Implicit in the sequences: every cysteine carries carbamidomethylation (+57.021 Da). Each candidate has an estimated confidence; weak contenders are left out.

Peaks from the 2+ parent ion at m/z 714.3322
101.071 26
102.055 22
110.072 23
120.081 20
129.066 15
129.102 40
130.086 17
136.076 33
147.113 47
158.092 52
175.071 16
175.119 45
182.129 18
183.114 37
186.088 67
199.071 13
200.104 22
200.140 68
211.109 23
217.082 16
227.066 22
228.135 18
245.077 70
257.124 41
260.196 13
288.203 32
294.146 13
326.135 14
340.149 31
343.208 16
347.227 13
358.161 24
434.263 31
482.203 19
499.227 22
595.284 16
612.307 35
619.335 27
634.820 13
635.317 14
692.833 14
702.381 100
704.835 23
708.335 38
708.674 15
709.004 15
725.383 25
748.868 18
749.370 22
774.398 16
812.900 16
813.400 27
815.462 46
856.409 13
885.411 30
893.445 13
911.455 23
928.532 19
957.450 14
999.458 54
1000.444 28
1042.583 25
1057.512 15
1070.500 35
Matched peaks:
ion	m/z
y1+ +K	147.11
y2+ +L	260.20
y3+ +S	347.23
y4+ +S	434.26
y6+ +YQ	725.38
y7+ +C	885.41
y8+ +N	999.46
y9+ +A	1070.50
b2+ +ED	245.08
b3+ +L	358.16
y1-H2O+	129.10
y1-NH3+	130.09
b2-H2O+	227.07
b3-H2O+	340.15
a1+	102.06
a2+	217.08
Imm-Q	101.07
Imm-Y	136.08
Call: EDLANCYQSSLK
How sure: 99%
Modified residues: only the fixed ones
Molecular formula: C59H94N16O23S
Calculated monoisotopic mass: 1426.6398 Da
Bond coverage: 9 of 11
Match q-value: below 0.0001
Source protein: ADP-ribose glycohydrolase MACROD2 (Macrod2, Q3UYG8)
Location: 159-170
Precursor neutral mass: 1426.650 Da

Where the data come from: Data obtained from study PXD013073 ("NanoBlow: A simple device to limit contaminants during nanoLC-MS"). The sample analysed here came from Mus musculus. Recorded for this sample: material: brain tryptic digest; dose: 100 ng peptide injected. Enzyme used for proteolysis: trypsin. Instrument = Q Exactive; fragmentation = HCD.